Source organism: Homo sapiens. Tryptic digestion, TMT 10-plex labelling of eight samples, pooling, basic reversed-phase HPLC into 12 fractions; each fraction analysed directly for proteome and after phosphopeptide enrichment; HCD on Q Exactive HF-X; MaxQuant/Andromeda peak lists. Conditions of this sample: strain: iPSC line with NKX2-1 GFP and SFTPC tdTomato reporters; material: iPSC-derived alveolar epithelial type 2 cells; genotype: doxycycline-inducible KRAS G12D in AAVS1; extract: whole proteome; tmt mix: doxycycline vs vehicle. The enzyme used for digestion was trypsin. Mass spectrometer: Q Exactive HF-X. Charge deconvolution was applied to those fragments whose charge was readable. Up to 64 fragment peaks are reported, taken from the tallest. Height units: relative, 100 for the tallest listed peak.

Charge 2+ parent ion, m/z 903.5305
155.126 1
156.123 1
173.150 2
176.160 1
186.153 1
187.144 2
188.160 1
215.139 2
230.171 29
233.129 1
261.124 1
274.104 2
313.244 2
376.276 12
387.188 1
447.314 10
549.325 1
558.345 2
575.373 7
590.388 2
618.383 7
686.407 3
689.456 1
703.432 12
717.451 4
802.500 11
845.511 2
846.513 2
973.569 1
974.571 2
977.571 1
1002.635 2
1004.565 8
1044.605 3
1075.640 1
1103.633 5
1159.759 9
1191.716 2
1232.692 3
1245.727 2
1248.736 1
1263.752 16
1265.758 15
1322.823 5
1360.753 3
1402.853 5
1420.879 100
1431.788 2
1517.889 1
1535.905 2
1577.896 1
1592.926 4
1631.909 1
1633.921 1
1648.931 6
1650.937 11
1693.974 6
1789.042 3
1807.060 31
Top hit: ITGDPYK[TMT6plex]VQQAK[TMT6plex]
Conf.: 99%
Next best: none in contention
Molecular formula: C76[13C]8H138N18[15N]2O23
Calculated monoisotopic mass: 1805.0453 Da
Share of listed intensity explained: 38%
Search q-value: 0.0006
Organism: Homo sapiens
Observed mass: 1805.046 Da
Labelled peaks: 187.14 a2; 215.14 b2; 230.17 tag ion; 274.10 internal TGD; 376.28 y1; 387.19 b4; 447.31 y2; 558.35 y3-NH3; 575.37 y3; 618.38 internal PYK[TMT6plex]; 686.41 y4-NH3; 703.43 y4; 717.45 internal PYK[TMT6plex]V; 802.50 y5; 845.51 internal PYK[TMT6plex]VQ; 973.57 internal PYK[TMT6plex]VQQ; 1004.57 b7; 1075.64 a8; 1103.63 b8; 1159.76 y6; 1322.82 y7; 1402.85 y8-NH3; 1517.89 y9-NH3